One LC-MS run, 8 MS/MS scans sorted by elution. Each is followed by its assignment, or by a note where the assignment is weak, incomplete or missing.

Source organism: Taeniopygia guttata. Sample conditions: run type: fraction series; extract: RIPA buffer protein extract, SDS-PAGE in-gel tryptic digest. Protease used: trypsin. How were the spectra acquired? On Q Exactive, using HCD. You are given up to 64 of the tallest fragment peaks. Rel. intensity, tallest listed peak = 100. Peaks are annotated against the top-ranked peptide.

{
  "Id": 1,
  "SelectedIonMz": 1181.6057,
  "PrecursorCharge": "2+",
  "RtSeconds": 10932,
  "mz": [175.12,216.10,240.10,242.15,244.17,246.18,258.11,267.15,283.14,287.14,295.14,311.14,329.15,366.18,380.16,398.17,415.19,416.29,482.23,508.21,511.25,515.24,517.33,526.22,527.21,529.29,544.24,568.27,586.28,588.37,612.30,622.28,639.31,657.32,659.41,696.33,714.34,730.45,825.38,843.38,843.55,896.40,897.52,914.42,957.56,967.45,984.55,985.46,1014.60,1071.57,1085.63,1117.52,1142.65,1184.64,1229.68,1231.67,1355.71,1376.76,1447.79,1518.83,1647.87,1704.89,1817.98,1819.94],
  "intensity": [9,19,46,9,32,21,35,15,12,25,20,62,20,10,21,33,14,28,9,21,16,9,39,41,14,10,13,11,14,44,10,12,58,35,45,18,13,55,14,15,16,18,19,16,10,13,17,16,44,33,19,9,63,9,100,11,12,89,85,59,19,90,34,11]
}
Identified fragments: {"246.18": "y2 +VK", "416.29": "y4 +GL", "517.33": "y5 +T", "588.37": "y6 +A", "659.41": "y7 +A", "730.45": "y8 +A", "957.56": "y10 +NI", "1014.60": "y11 +G", "1085.63": "y12 +A", "1142.65": "y13 +G", "1229.68": "y14 +S", "1376.76": "y15 +F", "1447.79": "y16 +A", "1518.83": "y17 +A", "1647.87": "y18 +E", "1704.89": "y19 +G", "1817.98": "y20 +L", "258.11": "b2 +EQ", "329.15": "b3 +A", "544.24": "b5 +SQ", "657.32": "b6 +L", "714.34": "b7 +G", "843.38": "b8 +E", "914.42": "b9 +A", "985.46": "b10 +A", "240.10": "b2-H2O", "311.14": "b3-H2O", "398.17": "b4-H2O", "526.22": "b5-H2O", "527.21": "b5-NH3", "639.31": "b6-H2O", "696.33": "b7-H2O", "825.38": "b8-H2O", "967.45": "b10-H2O", "216.10": "int SQ", "242.15": "int QL", "287.14": "int QAS", "415.19": "int QASQ"}
Leading candidate: EQASQLGEAAFSGAGNIAAATGLVK via the M+1 peak
Chance of being right: 99%
Modifications: none; Elemental formula: C101H165N29O36; Calculated mass: 2360.1972 Da; Neutral mass: 2361.197 Da (M+1 peak)

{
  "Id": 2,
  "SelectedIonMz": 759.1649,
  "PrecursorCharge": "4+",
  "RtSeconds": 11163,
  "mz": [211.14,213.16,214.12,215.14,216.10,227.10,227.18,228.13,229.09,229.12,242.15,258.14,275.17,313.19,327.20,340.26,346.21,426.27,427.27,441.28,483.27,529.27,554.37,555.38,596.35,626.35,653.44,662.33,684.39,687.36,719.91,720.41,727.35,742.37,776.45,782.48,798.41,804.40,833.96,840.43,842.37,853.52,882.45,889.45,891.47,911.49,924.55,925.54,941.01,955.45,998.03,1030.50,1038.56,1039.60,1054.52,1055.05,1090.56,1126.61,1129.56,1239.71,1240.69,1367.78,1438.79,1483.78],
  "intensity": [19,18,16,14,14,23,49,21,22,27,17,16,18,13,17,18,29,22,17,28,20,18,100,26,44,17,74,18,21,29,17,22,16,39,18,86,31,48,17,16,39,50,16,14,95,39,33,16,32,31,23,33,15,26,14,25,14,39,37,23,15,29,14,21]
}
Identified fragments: {"275.17": "y2 +QK", "346.21": "y3 +A", "483.27": "y4 +H", "596.35": "y5 +L", "798.41": "y7 +SD", "911.49": "y8 +L", "1039.60": "y9 +K", "1126.61": "y10 +S", "1239.71": "y11 +L", "1367.78": "y13 +GA", "684.39": "y13^2+", "1438.79": "y14 +A", "719.91": "y14^2+", "776.45": "y15^2+ +L", "833.96": "y16^2+ +D", "891.47": "y17^2+ +D", "941.01": "y18^2+ +V", "998.03": "y19^2+ +N", "1055.05": "y20^2+ +N", "1090.56": "y21^2+ +A", "441.28": "b5", "554.37": "b6 +L", "653.44": "b7 +V", "782.48": "b8 +E", "853.52": "b9 +A", "427.27": "b9^2+", "924.55": "b10 +A", "626.35": "b13^2+ +NNV", "258.14": "y2-NH3", "211.14": "b2-NH3", "213.16": "int LV", "214.12": "int NV", "229.09": "int NN", "229.12": "int VE", "242.15": "int VAA", "313.19": "int VAAA", "327.20": "int AAAL", "720.41": "y14^2+ iso1"}
Leading candidate: KVAAALVEAANNVDDLAGALSKLSDLHAQK via the M+1 peak
Chance of being right: 99%
Modifications: none; Elemental formula: C131H222N38O44; Calculated mass: 3031.6302 Da; Neutral mass: 3032.630 Da (M+1 peak)

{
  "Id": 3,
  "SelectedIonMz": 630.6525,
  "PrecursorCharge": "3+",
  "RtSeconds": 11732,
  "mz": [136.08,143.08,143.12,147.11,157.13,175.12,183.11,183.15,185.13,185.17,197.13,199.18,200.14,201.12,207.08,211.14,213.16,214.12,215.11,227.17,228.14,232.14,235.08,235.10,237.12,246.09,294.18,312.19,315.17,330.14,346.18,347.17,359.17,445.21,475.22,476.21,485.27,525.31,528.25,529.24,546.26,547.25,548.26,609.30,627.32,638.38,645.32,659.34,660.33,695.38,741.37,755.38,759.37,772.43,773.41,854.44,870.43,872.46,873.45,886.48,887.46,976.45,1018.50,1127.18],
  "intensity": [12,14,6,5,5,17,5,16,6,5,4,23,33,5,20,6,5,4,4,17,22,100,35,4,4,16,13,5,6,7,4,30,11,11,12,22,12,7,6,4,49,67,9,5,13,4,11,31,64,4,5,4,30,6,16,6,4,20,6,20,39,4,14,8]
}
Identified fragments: {"175.12": "y1 +R", "232.14": "y2 +G", "347.17": "y3 +N[Deamidated]", "476.21": "y4 +E", "547.25": "y5 +A", "660.33": "y6 +L", "773.41": "y7 +L", "887.46": "y8 +N", "1018.50": "y9 +M", "235.08": "b2 +M[Oxidation]S", "445.21": "b4 +PI", "546.26": "b5 +T", "645.32": "b6 +V", "759.37": "b7 +N", "872.46": "b8 +L", "215.11": "y2-NH3", "330.14": "y3-NH3", "529.24": "y5-H2O", "870.43": "y8-NH3", "528.25": "b5-H2O", "627.32": "b6-H2O", "695.38": "b7-CH4SO", "741.37": "b7-H2O", "854.44": "b8-H2O", "207.08": "a2", "157.13": "int LA-CO", "183.11": "int TV-H2O", "183.15": "int PI-CO", "185.13": "int LA", "199.18": "int LL-CO", "200.14": "int NL-CO", "201.12": "int TV", "211.14": "int PI", "214.12": "int VN", "227.17": "int LL", "228.14": "int NL", "246.09": "int MN", "294.18": "int PIT-H2O", "312.19": "int PIT", "315.17": "int TVN", "359.17": "int NLM", "525.31": "int PITVN"}
Leading candidate: M[Oxidation]SPITVNLMNLLAEN[Deamidated]GR
Chance of being right: 50%
Next best: M[Oxidation]SPLTVNLMNLLAEN[Deamidated]GR (50%)
Neutral mass: 1888.936 Da

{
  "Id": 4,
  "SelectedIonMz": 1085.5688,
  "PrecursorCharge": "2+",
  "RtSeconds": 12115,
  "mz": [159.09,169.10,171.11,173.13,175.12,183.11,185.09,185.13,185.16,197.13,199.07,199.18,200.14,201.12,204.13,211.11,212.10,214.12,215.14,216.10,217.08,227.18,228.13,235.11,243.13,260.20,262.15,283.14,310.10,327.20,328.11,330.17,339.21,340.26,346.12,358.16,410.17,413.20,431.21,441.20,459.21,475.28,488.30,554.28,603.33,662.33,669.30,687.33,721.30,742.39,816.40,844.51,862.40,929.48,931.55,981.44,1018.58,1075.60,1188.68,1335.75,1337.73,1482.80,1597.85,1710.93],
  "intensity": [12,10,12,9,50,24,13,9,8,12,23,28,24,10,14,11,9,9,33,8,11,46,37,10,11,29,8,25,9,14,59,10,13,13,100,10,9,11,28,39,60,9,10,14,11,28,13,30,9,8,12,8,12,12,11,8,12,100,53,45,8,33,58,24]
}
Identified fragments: {"260.20": "y2 +LK", "488.30": "y4 +EV", "603.33": "y5 +D", "844.51": "y7 +LK", "931.55": "y8 +S", "1018.58": "y9 +S", "1075.60": "y10 +G", "1188.68": "y11 +L", "1335.75": "y12 +F", "1482.80": "y13 +F", "1597.85": "y14 +D", "1710.93": "y15 +I", "217.08": "b2 +ES", "346.12": "b3 +E", "459.21": "b4 +I", "199.07": "b2-H2O", "328.11": "b3-H2O", "441.20": "b4-H2O", "554.28": "b5-H2O", "669.30": "b6-H2O", "431.21": "a4", "171.11": "int LG", "173.13": "int SL-CO", "183.11": "int SL-H2O", "199.18": "int II-CO", "201.12": "int SL", "215.14": "int EI-CO", "227.18": "int II", "243.13": "int EI", "410.17": "int DFF"}
Leading candidate: ESEIIDFFLGSSLKDEVLK via the M+1 peak
Chance of being right: 99%
Modifications: none; Elemental formula: C99H157N21O33; Calculated mass: 2168.1253 Da; Neutral mass: 2169.123 Da (M+1 peak)

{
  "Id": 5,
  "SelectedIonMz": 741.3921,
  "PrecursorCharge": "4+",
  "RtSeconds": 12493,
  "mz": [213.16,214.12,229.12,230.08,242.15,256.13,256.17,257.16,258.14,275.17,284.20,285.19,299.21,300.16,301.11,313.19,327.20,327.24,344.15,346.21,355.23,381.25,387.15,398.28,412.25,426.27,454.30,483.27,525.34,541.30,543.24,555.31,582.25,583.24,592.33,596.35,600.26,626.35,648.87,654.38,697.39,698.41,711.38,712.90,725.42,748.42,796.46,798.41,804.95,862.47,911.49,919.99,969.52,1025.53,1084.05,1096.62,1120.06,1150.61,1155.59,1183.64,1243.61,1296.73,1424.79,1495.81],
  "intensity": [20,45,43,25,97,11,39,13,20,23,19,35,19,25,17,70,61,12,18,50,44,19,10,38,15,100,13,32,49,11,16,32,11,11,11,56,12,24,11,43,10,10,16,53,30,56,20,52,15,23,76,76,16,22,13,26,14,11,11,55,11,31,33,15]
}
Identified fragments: {"275.17": "y2 +QK", "346.21": "y3 +A", "483.27": "y4 +H", "596.35": "y5 +L", "711.38": "y6 +D", "798.41": "y7 +S", "911.49": "y8 +L", "1084.05": "y20^2+", "242.15": "b3 +VAA", "313.19": "b4 +A", "426.27": "b5 +L", "525.34": "b6 +V", "654.38": "b7 +E", "725.42": "b8 +A", "796.46": "b9 +A", "257.16": "y2-H2O", "258.14": "y2-NH3", "285.19": "a4", "398.28": "a5", "214.12": "int AAA", "256.17": "int AAL", "284.20": "int ALV", "300.16": "int VEA", "327.20": "int AAAL", "344.15": "int DDL", "355.23": "int AALV"}
Leading candidate: VAAALVEAANNVDDLAGALSK[Carboxymethyl]LSDLHAQK
Chance of being right: 60%
Neutral mass: 2961.539 Da

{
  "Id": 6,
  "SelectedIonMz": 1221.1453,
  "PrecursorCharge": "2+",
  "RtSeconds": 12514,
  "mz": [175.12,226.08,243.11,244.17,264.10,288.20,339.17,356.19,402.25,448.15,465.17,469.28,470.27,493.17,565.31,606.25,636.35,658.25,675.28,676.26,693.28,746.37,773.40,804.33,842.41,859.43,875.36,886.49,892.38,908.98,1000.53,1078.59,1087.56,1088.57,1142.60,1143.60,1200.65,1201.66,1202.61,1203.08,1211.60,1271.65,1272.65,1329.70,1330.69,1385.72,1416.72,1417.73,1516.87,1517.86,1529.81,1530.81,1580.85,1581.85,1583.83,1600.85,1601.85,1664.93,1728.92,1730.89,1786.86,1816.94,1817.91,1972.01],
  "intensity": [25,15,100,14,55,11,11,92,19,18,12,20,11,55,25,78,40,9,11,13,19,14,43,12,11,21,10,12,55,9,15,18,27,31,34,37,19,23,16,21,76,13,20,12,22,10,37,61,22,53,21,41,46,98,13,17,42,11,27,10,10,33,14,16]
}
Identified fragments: {"244.17": "y2 +PK", "1142.60": "y9", "1271.65": "y10 +E", "1580.85": "y13 +PVI", "243.11": "b2 +NQ", "356.19": "b3 +L", "469.28": "b4 +I", "859.43": "b7 +DQF", "226.08": "b2-NH3", "339.17": "b3-NH3", "1143.60": "y9 iso1", "1272.65": "y10 iso1", "1581.85": "y13 iso1"}
Leading candidate: NQLIDQFPVIEPWLNQIM[Oxidation]PK via the M+2 peak
Chance of being right: 85%
Modifications: oxidation on M18; Elemental formula: C113H175N27O31S; Calculated mass: 2438.2668 Da; Neutral mass: 2440.276 Da (M+2 peak)

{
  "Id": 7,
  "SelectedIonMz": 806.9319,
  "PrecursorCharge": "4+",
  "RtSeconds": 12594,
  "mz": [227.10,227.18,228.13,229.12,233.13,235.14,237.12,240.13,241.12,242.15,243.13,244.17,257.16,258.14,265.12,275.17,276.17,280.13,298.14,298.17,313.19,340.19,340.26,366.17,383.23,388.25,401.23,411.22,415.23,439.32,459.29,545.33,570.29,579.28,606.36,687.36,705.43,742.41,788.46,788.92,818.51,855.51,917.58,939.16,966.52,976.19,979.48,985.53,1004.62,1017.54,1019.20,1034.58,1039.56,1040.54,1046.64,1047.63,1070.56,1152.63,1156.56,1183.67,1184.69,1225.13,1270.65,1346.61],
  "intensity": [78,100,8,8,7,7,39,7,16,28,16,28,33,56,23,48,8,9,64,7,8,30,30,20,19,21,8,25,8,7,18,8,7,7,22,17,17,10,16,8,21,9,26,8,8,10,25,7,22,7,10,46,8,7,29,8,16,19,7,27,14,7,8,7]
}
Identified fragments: {"275.17": "y2 +QK", "388.25": "y3 +I", "459.29": "y4 +A", "606.36": "y5 +F", "705.43": "y6 +V", "818.51": "y7 +L", "917.58": "y8 +V", "1046.64": "y9 +E", "1183.67": "y10 +H", "979.48": "y17^2+", "298.14": "b3 +APE", "411.22": "b4 +L", "1039.56": "b9", "1152.63": "b10 +L", "257.16": "y2-H2O", "258.14": "y2-NH3", "280.13": "b3-H2O", "383.23": "a4", "313.19": "int AIQ", "340.19": "int PEL", "401.23": "int FRP"}
Leading candidate: APELLFRPDLIGEEC[Carbamidomethyl]EGLHEVLVFAIQK via the M+2 peak
Chance of being right: 99%
Modifications: carbamidomethylation on C15; Elemental formula: C147H232N36O43S; Calculated mass: 3221.6795 Da; Neutral mass: 3223.698 Da (M+2 peak)

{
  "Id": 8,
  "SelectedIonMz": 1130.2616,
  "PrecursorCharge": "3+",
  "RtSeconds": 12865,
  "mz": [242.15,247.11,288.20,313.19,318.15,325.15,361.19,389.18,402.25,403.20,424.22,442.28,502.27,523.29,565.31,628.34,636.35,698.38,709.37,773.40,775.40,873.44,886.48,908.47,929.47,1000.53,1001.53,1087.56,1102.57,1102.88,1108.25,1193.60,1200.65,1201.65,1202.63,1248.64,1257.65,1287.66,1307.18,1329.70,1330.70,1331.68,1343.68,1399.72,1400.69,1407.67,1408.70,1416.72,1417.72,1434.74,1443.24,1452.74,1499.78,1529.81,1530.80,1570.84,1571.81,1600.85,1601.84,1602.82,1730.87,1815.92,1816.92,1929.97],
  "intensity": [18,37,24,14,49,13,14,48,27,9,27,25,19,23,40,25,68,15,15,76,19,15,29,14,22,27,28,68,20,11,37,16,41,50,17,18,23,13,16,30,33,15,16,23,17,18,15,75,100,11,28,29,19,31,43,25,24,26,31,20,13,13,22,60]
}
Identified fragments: {"288.20": "y2 +LR", "402.25": "y3 +N", "565.31": "y4 +Y", "636.35": "y5 +A", "773.40": "y6 +H", "886.48": "y7 +L", "1000.53": "y8 +N", "1087.56": "y9 +S", "1200.65": "y10 +L", "1329.70": "y11 +E", "1416.72": "y12 +S", "1529.81": "y13 +L", "1600.85": "y14 +A", "1815.92": "y16 +SQ", "908.47": "y16^2+", "1193.60": "y21^2+", "1257.65": "y22^2+ +K", "1307.18": "y23^2+ +V", "1399.72": "y25^2+ +NA", "1443.24": "y26^2+ +S", "1499.78": "y27^2+ +L", "1570.84": "y29^2+ +AA", "247.11": "b2 +VM[Oxidation]", "318.15": "b3 +A", "389.18": "b4 +A", "502.27": "b5 +L", "873.44": "b9", "1001.53": "b10 +K", "1343.68": "b13 +NLD", "1571.81": "b15 +N[Deamidated]L", "929.47": "b18^2+ +SQA", "1248.64": "y22-H2O^2+", "1434.74": "y26-NH3^2+", "361.19": "a4", "1108.25": "precursor-CH4SO^3+", "313.19": "int QAL", "1201.65": "y10 iso1", "1330.70": "y11 iso1", "1417.72": "y12 iso1", "1530.80": "y13 iso1", "1601.84": "y14 iso1", "1816.92": "y16 iso1"}
Leading candidate: VM[Oxidation]AALSNAVKNLDN[Deamidated]LSQALSELSNLHAYNLR via the M+2 peak
Chance of being right: 55%
Next best: VM[Oxidation]AALSNAVKN[Deamidated]LDNLSQALSELSNLHAYNLR via the M+2 peak (30%)
Neutral mass: 3387.763 Da (M+2 peak)